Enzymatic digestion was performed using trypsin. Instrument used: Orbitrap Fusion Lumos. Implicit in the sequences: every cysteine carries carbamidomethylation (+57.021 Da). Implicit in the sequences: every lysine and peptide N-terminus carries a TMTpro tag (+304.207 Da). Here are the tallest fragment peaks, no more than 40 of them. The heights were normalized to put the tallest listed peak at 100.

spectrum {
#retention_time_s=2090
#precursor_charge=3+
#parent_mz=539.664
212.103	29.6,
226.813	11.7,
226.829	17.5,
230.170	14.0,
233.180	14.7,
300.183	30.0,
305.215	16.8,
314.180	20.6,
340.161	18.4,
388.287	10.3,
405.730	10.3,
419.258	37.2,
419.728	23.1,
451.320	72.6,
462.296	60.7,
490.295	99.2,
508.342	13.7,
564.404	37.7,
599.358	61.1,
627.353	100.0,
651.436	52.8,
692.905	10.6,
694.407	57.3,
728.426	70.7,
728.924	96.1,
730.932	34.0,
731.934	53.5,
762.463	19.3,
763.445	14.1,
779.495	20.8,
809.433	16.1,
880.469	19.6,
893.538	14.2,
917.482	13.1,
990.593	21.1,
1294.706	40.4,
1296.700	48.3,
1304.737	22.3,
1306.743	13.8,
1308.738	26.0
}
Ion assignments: 305.22 -> whole tag, 451.32 -> y1, 462.30 -> b3++, 508.34 -> y2, 694.41 -> y4, 809.43 -> y5, 880.47 -> y6
Proposed sequence: KAN[Deamidated]GEGK
Confidence: near certain, 99%
Mods: deamidation on N3
Intensity explained: 19%
Protein: Uncharacterized protein (Bd3839, Q6MGT3)
Location: 220-226
Taxon: Bdellovibrio bacteriovorus